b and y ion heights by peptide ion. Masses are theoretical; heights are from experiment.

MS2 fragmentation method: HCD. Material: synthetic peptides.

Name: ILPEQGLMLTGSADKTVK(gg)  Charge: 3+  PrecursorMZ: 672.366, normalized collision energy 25
227.175 19 [b2+],
261.156 16 [y1+],
360.224 2 [y2+],
431.735 3 [y7++],
460.246 3 [y8++],
461.272 2 [y3+],
510.770 7 [y9++],
567.312 2 [y10++],
589.367 2 [y4+],
638.351 1 [b6+],
704.394 8 [y5+],
717.885 2 [y13++],
775.431 6 [y6+],
781.914 4 [y14++],
846.435 2 [y15++],
862.463 6 [y7+],
882.475 5 [b8+],
894.962 100 [y16++],
919.484 14 [y8+],
951.504 3 [y17++],
995.559 2 [b9+],
1020.532 10 [y9+],
1133.616 3 [y10+],
1264.657 2 [y11+]

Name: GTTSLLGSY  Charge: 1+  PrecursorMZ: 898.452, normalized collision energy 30
159.076 20 [b2+],
182.081 29 [y1+],
260.124 7 [b3+],
269.113 60 [y2+],
326.135 31 [y3+],
347.156 47 [b4+],
439.219 47 [y4+],
460.240 100 [b5+],
552.303 13 [y5+],
573.324 27 [b6+],
630.346 13 [b7+],
717.378 7 [b8+]

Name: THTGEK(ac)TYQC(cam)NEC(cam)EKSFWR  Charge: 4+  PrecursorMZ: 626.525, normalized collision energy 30
175.119 11 [y1+],
239.114 23 [b2+],
340.162 10 [b3+],
348.669 13 [b6++],
361.198 9 [y2+],
362.200 2 [y5++],
397.183 2 [b4+],
399.193 18 [b7++],
480.725 5 [b8++],
506.737 7 [y7++],
508.267 7 [y3+],
526.226 17 [b5+],
569.573 8 [y12+++],
571.258 6 [y8++],
595.299 26 [y4+],
628.280 25 [y9++],
696.331 30 [b6+],
708.295 100 [y10++],
723.394 15 [y5+],
772.324 60 [y11++],
797.379 33 [b7+],
852.436 9 [y6+],
853.856 55 [y12++],
904.380 24 [y13++],
960.442 6 [b8+],
1012.467 12 [y7+],
1141.510 6 [y8+],
1255.552 6 [y9+],
1415.583 5 [y10+]